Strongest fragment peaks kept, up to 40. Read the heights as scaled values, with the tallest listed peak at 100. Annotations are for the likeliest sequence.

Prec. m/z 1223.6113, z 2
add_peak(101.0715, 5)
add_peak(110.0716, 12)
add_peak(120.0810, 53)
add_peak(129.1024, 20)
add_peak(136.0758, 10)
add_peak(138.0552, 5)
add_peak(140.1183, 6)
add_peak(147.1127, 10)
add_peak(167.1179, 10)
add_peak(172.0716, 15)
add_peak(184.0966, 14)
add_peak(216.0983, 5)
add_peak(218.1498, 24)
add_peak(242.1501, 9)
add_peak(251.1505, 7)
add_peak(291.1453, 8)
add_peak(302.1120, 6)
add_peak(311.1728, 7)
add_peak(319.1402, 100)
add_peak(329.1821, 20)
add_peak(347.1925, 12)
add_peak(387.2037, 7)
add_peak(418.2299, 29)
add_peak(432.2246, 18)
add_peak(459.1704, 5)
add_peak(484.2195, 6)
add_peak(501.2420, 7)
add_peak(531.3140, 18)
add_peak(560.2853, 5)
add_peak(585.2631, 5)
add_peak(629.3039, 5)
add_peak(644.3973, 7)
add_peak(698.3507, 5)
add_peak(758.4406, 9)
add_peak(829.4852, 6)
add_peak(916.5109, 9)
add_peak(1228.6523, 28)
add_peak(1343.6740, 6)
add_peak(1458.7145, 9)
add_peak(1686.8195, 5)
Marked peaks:
ion	m/z
b3	319.1402
Imm-F	120.0810
y4	418.2299
y12	1228.6523
y2	218.1498
y1-H2O	129.1024
y3-H2O	329.1821
b4	432.2246
y5	531.3140
b2	172.0716
y3	347.1925
y1	147.1127
y9	916.5109
y14	1458.7145
y7	758.4406
internal IQ	242.1501
a3	291.1453
y6	644.3973
y13	1343.6740
b3-NH3	302.1120
y8	829.4852
b5	560.2853
internal K(succ)DD	459.1704
internal PSQSAN	585.2631
internal QS	216.0983
Imm-Q	101.0715
b6-H2O	629.3039
y15	1686.8195
Best hit: NGFIQSLK(succ)DDPSQSANLLAEAK, probability 99%
Explained intensity: 83%; Backbone bonds with an ion: 17 of 21; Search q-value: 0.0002; From protein: Immunoglobulin G-binding protein A (spa, P38507); Precursor neutral mass: 2445.208 Da; Residues the ladder does not order: N1-G2, S6-L7, P11-Q13

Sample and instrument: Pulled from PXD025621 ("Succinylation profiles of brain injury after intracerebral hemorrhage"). Biological source: Mus musculus. Recorded for this sample: strain: C57BL/6; material: brain tissue; treatment: sham (saline injection); time: 3 days after surgery; extract: succinyllysine-enriched peptides. Protein cleavage by trypsin. For these measurements the instrument was Q Exactive HF and fragmentation was done by HCD.